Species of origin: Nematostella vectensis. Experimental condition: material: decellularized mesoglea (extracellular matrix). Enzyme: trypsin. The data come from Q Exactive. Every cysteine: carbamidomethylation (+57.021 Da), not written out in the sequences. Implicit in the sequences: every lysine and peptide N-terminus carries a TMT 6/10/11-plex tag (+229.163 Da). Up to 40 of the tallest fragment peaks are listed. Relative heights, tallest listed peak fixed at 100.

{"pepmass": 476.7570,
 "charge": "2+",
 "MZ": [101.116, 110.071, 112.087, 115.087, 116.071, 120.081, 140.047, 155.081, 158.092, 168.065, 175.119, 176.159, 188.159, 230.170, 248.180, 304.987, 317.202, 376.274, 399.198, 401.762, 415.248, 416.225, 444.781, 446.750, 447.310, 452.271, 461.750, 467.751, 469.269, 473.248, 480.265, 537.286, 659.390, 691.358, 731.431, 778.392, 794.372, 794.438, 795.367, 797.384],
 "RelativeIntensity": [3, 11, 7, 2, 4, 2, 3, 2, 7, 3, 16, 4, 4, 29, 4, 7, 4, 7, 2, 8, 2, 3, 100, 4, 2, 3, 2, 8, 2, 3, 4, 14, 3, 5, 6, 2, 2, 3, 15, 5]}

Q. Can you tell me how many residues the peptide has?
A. It contains 7 residues.

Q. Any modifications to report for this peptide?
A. Modifications to report: none.

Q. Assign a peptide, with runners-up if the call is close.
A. SYGPGSR - 0.95

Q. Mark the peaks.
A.
ion	m/z
y1	175.119
y4	416.225
y5	473.248
b1	317.202
b2	480.265
b3	537.286
b5	691.358
b6	778.392
y1-NH3	158.092
y4-NH3	399.198
a2	452.271
precursor-H2O++	467.751
imm(R-NH3)	112.087
intact tag	230.170

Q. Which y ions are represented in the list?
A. y1, y4 and y5.

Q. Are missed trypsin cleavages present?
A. Missed cleavages: none.

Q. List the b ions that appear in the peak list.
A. b1, b2, b3, b5 and b6.